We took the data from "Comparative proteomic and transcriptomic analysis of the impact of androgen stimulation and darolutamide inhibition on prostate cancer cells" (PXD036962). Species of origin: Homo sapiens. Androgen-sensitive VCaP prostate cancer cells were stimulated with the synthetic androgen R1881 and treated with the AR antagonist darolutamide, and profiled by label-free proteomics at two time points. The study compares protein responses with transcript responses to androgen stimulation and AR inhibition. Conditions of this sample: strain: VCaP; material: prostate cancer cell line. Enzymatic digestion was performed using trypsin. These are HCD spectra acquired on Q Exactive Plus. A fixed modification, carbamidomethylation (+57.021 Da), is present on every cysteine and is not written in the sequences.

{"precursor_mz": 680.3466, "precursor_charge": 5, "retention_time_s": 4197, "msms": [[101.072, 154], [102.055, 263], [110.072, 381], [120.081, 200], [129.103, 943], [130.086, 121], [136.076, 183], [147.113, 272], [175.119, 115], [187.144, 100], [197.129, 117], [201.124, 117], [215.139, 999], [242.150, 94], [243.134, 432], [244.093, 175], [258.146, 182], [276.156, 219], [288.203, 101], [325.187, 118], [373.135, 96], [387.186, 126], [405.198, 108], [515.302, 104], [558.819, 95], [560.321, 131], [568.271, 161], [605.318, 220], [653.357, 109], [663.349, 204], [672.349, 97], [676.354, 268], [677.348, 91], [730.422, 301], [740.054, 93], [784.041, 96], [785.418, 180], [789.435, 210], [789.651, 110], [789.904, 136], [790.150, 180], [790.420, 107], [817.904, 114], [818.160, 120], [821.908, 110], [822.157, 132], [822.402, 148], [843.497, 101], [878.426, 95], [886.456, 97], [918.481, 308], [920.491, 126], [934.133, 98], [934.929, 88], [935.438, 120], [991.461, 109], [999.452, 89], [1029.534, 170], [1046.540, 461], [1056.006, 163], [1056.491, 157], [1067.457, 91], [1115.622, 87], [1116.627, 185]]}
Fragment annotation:
imm(Q)	101.07
imm(E)	102.06
imm(H)	110.07
y(1)-18	129.10
y(1)-17	130.09
y(1)	147.11
int. SI	201.12
a(2)	215.14
int. QL	242.15
b(2)	243.13
int. DQ	244.09
y(2)-18	258.15
y(2)	276.16
int. EDQ	373.14
y(3)-18	387.19
y(3)	405.20
y(5)	605.32
y(6)	676.35
y(19)(3+)	740.05
y(7)	789.44
y(8)	918.48
y(16)(2+)	920.49
y(9)	1046.54
b(18)(2+)	1056.01
Rank 1: LEDQLHDLTDLHQHETANLKQELASIEEK (prob. 90%)
Modified residues: none
Theoretical neutral mass: 3396.6797 Da
Precursor error: +5.0 ppm
Share of listed intensity explained: 56%
Backbone bonds with an ion: 12 of 28
From protein: Transmembrane and coiled-coil domain protein 3 (TMCC3, Q9ULS5)
Protein positions: 336-364
Neutral mass: 3396.697 Da
Order not fixed by the main ion series: L1-E2, D3-D10, L11-Q13, H14-N18, L19-K20, S25-I26